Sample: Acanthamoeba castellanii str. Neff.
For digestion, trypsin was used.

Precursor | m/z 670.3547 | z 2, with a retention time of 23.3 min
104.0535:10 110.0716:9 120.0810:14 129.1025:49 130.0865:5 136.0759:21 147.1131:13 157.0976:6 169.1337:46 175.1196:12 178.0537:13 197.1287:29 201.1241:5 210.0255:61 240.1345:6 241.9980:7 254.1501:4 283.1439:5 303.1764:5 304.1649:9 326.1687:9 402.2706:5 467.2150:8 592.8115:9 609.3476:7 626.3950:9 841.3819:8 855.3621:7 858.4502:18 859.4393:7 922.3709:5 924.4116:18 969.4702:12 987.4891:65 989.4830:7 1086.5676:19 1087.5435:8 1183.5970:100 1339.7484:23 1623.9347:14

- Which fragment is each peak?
  147.1131  y(1)
402.2706  y(4)
858.4502  y(8)
987.4891  y(9)
1086.5676  y(10)
1183.5970  y(11)
157.0976  b(2)
254.1501  b(3)
130.0865  y(1)-NH3
969.4702  y(9)-H2O
129.1025  a(2)
169.1337  int VP-CO
197.1287  int VP
326.1687  int PVE
110.0716  immonium H
120.0810  immonium F

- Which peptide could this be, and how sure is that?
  {"GVPVEGDFHAALK": "confident, 99%"}

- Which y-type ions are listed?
  y1, y4, y8, y9, y10 and y11.

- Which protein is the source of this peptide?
  Basic calponin isoform 4, putative (ACA1_188190, L8GSF5), residues 54 to 66.

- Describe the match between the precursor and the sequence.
  Referenced to the computed m/z of 670.3539, the error is +1.2 ppm.